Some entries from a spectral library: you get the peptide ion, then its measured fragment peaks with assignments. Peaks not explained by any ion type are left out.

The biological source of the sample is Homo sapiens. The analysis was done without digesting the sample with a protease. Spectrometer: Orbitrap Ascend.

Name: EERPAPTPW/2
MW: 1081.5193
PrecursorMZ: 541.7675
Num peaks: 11
205.098 11 y1
231.098 6 a2
302.150 96 y2
415.194 9 b3
482.235 4 y4-H2O
565.274 4 b5-H2O
583.285 16 b5
680.335 4 b6
753.387 35 a7
763.377 30 b7-H2O
781.384 100 b7
Probability: 99%

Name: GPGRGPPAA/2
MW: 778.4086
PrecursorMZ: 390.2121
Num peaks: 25
127.087 10 a2
141.103 2 internal PA-CO
155.082 4 b2
169.097 3 internal PA
258.145 7 y3
271.152 2 internal GRG
311.183 2 internal PGR
355.198 3 y4
368.204 15 b4
397.229 3 a5
425.226 20 b5
465.257 25 internal PGRGP
494.282 19 a6
504.268 4 b6-H2O
505.254 1 b6-NH3
522.279 100 b6
591.336 16 a7
601.320 4 b7-H2O
619.329 35 b7
625.343 24 y7
662.373 49 a8
672.355 5 b8-H2O
690.369 36 b8
722.393 7 y8
779.418 8 precursor
Probability: 98%

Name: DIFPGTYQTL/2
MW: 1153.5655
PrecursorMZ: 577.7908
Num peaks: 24
120.081 40 imm. F
132.102 9 y1
136.076 15 imm. Y
201.124 100 a2
215.139 26 y2-H2O
229.119 19 b2
233.150 27 y2
256.129 7 internal PGT
292.130 16 internal YQ
343.198 3 y3-H2O
376.187 5 b3
393.177 3 internal TYQ
419.193 9 internal PGTY
506.263 3 y4-H2O
547.251 20 internal PGTYQ
631.306 4 b6
648.299 12 internal PGTYQT
761.384 41 y7-H2O
776.361 3 b7-H2O
779.394 52 y7
908.457 13 y8-H2O
922.432 3 b8
926.463 15 y8
1023.477 3 b9
Probability: 99%

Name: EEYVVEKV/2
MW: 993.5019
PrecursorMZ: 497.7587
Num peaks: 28
136.076 100 imm. Y
201.124 20 internal VE-CO
229.119 15 internal VE
229.155 7 y2-NH3
231.098 24 a2
235.144 29 internal YV-CO
240.134 37 internal EK-H2O
241.082 19 b2-H2O
246.181 49 y2
258.145 7 internal EK
259.093 16 b2
263.139 8 internal YV
293.113 4 internal EY
328.187 4 internal VVE
357.214 27 y3-H2O
375.224 31 y3
404.145 33 b3-H2O
422.157 5 b3
456.283 5 y4-H2O
474.293 78 y4
491.252 4 internal EYVV
503.214 19 b4-H2O
521.226 3 b4
573.361 34 y5
602.284 4 b5-H2O
718.409 3 y6-H2O
736.426 38 y6
865.467 4 y7
Probability: 99%